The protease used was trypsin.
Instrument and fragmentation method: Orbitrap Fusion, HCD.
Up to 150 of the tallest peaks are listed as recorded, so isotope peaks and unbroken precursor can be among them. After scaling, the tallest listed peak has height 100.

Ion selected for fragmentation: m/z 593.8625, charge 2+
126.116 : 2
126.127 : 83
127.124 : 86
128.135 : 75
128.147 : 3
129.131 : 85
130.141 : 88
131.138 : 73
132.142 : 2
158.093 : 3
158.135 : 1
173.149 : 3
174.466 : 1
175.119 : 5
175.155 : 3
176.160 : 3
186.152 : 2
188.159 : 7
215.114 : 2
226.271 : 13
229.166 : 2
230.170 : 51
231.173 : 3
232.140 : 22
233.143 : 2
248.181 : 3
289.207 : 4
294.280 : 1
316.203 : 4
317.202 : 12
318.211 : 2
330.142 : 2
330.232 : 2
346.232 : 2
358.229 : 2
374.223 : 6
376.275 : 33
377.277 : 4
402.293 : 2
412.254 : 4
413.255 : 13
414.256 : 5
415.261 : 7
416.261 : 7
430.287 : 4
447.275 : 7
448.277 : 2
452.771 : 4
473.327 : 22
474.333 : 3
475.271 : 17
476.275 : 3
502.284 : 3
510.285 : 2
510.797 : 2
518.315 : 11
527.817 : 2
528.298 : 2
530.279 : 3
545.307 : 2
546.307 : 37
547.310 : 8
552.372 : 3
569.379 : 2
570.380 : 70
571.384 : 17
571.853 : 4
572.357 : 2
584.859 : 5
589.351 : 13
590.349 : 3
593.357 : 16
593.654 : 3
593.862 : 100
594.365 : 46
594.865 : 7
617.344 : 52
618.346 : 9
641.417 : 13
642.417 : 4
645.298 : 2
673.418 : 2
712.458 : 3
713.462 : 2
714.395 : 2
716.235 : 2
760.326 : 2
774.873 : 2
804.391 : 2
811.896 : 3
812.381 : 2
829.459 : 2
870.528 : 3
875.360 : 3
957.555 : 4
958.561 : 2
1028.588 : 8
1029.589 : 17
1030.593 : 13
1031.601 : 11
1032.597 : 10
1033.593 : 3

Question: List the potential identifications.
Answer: [TMT6plex]-SGTAAPPK[TMT6plex] (0.99)

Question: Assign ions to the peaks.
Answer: 126.116 is reporter ion | 126.127 is reporter ion | 127.124 is reporter ion | 128.135 is reporter ion | 129.131 is reporter ion | 130.141 is reporter ion | 131.138 is reporter ion | 132.142 is reporter ion M+1 | 230.170 is whole tag | 231.173 is whole tag M+1 | 289.207 is a1 | 317.202 is b1 | 346.232 is a2 | 374.223 is b2 | 376.275 is y1 | 377.277 is y1 M+1 | 447.275 is a3 | 448.277 is a3 M+1 | 473.327 is y2 | 474.333 is y2 M+1 | 475.271 is b3 | 476.275 is b3 M+1 | 518.315 is a4 | 528.298 is b4-H2O | 546.307 is b4 | 547.310 is b4 M+1 | 552.372 is y3-H2O | 570.380 is y3 | 571.384 is y3 M+1 | 584.859 is precursor-H2O²⁺ | 589.351 is a5 | 593.862 is precursor²⁺ | 594.365 is precursor²⁺ M+1 | 594.865 is precursor²⁺ M+2 | 617.344 is b5 | 618.346 is b5 M+1 | 641.417 is y4 | 642.417 is y4 M+1 | 712.458 is y5 | 713.462 is y5 M+1 | 714.395 is b6 | 870.528 is y7

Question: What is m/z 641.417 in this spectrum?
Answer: The signal at m/z 641.417 corresponds to y4, namely the last 4 residues (APPK), charge 1+.

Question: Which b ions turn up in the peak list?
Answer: b1, b2, b3, b4, b5 and b6.